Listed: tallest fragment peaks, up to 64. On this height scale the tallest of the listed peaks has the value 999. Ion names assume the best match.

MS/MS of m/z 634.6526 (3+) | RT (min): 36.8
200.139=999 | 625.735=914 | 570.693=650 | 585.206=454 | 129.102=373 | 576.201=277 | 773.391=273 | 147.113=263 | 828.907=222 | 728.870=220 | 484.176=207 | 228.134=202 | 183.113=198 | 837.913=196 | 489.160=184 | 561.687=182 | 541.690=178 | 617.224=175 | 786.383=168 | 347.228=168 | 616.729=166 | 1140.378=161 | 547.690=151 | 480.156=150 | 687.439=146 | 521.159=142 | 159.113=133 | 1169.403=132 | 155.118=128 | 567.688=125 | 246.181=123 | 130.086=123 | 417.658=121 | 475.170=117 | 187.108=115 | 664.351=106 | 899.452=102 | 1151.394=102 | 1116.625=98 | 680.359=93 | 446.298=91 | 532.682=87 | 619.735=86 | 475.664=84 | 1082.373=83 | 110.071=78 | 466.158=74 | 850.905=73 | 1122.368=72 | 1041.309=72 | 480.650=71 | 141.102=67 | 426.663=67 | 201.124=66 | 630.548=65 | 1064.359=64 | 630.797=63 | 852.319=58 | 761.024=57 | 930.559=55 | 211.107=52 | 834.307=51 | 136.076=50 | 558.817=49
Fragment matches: 129.102: y1-H2O, 130.086: y1-NH3, 147.113: y1, 200.139: a2, 211.107: b2-NH3, 228.134: b2, 246.181: y2, 347.228: y3, 446.298: y4, 558.817: y11^2+, 680.359: y13^2+, 687.439: y7, 773.391: y15^2+, 828.907: y16-H2O^2+, 837.913: y16^2+, 930.559: y9, 1116.625: y11
Sequence: NLQ[+0.9840]GENEGEDKGAIVTVK
Estimated probability: 98%
Alternative assignments: none close
Mods: deamidation on Q3
Theoretical neutral mass: 1900.9378 Da
Error: -1.0 ppm
Cleavages seen: 10 of 17
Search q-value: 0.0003
From protein: Glycinin G1 (GY1, P04776)
Position in protein: 242-259
Protein's organism: Glycine max

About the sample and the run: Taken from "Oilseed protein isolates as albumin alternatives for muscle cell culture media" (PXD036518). The sample: organism: Glycine max; material: soybean protein isolate; extract: alkaline extraction, acid precipitation, soluble at pH 7.2, ultrafiltration 3 kDa. Proteins were subjected to digestion with trypsin. Setup: Orbitrap Exploris 480, HCD.